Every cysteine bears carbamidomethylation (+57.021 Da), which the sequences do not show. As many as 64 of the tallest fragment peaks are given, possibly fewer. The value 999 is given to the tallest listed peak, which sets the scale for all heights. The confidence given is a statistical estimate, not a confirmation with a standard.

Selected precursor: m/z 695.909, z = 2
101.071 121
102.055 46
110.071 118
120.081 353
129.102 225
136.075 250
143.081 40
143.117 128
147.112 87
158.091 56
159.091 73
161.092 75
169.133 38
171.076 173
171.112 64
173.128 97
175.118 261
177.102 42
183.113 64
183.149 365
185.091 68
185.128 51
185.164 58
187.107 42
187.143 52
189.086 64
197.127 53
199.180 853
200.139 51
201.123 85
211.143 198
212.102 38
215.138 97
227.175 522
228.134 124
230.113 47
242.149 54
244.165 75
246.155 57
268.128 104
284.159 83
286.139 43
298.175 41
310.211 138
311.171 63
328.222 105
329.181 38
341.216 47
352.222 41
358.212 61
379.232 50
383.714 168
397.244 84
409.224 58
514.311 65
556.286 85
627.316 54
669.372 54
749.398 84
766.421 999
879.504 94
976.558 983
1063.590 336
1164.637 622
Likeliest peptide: LLTSPIPLFYAR, probability 99%
Chemical formula: C68H107N15O16; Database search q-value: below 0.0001; Measured neutral mass: 1389.803 Da; Order not fixed by the main ion series: F9-Y10
Annotated peaks: imm(F) 120.081; imm(Y) 136.075; y1-17 158.091; internal TS-28 161.092; internal TS-18 171.076; y1 175.118; internal PI-28 183.149; internal SP 185.091; internal LT-28 187.143; internal TS 189.086; internal LT-18 197.127; a2 199.180; internal PI 211.143; internal LT 215.138; b2 227.175; y2 246.155; internal TSP-18 268.128; internal TSP 286.139; internal SPI 298.175; b3-18 310.211; b3 328.222; internal PLF 358.212; y6^2 383.714; b4-18 397.244; y4 556.286; y5 669.372; y6-17 749.398; y6 766.421; y7 879.504; y8 976.558; y9 1063.590; y10 1164.637

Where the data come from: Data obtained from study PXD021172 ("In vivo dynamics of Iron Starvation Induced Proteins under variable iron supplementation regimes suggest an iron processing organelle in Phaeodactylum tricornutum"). Biological source: Phaeodactylum tricornutum. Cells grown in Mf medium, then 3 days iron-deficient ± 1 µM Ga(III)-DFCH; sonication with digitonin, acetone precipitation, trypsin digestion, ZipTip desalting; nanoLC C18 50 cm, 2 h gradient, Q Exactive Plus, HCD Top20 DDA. The sample: material: cells. Digestion enzyme: trypsin. Measurements were performed with Q Exactive Plus as the instrument.